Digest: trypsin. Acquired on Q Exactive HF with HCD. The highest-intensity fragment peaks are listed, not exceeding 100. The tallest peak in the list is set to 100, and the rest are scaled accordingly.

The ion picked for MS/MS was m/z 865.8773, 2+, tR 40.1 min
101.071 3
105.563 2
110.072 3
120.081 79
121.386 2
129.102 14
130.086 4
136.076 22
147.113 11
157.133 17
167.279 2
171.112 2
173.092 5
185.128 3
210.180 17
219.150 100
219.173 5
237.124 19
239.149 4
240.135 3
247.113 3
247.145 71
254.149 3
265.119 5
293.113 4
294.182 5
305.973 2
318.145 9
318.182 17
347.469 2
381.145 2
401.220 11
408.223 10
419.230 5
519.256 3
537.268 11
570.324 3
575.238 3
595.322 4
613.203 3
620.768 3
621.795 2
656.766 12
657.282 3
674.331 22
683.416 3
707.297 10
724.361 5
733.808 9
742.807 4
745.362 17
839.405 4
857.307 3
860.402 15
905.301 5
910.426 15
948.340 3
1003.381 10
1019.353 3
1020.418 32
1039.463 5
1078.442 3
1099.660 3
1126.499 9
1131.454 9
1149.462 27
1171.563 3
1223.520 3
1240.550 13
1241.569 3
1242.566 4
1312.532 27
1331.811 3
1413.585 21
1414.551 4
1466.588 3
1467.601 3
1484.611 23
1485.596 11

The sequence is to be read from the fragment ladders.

The neutral mass is 1729.740 Da for the 2+ precursor at m/z 865.8773.

The y series goes from the C-terminus, and its starting value is water plus a proton (19.018):
y1 147.113: +128.095 = K
y2 294.182: +147.069 = F
y3 408.223: +114.041 = N
y4 537.268: +129.045 = E
y5 674.331: +137.063 = H
y6 745.362: +71.031 = A
y7 860.402: +115.040 = D
y8 1020.418: +160.016 = C(+57.02)
y9 1149.462: +129.044 = E
y10 1312.532: +163.070 = Y
y11 1413.585: +101.053 = T
y12 1484.611: +71.026 = A
Gap between the last y ion and the whole peptide (MH+): 246.14 = a gap (could be F + V, in either order)

b series, N-terminal residue first, counted from a proton (1.007):
b2 247.145: +246.138 = a gap (could be F + V, in either order)
b3 318.182: +71.037 = A
b4 419.230: +101.048 = T

Reading, N- to C-terminus: (246.138 Da)ATYEC(+57.02)DAHENFK (unresolved stretches are given as masses).

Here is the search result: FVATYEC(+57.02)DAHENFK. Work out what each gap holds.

246.138: FV, 246.137 by calculation
Peptide mass: 1729.741 Da (calculated).

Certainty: 99%
Labelled peaks: y1 +K (147.113), y2 +F (294.182), y3 +N (408.223), y4 +E (537.268), y5 +H (674.331), y6 +A (745.362), y7 +D (860.402), y8 +C(+57.02) (1020.418), y9 +E (1149.462), y9 2+ (575.238), y10 +Y (1312.532), y10 2+ (656.766), y11 +T (1413.585), y11 2+ (707.297), y12 +A (1484.611), y12 2+ (742.807), b2 +FV (247.145), b3 +A (318.182), b4 +T (419.230), y1-H2O (129.102), y1-NH3 (130.086), y4-H2O (519.256), y8-NH3 (1003.381), y9-H2O (1131.454), y12-H2O (1466.588), y12-NH3 (1467.601), y12-H2O 2+ (733.808), b4-H2O (401.220), a2 (219.150), internal-VA (171.112), internal-AT (173.092), internal-TY-CO (237.124), internal-TY (265.119), internal-YE (293.113), immonium H (110.072), immonium F (120.081), immonium Y (136.076)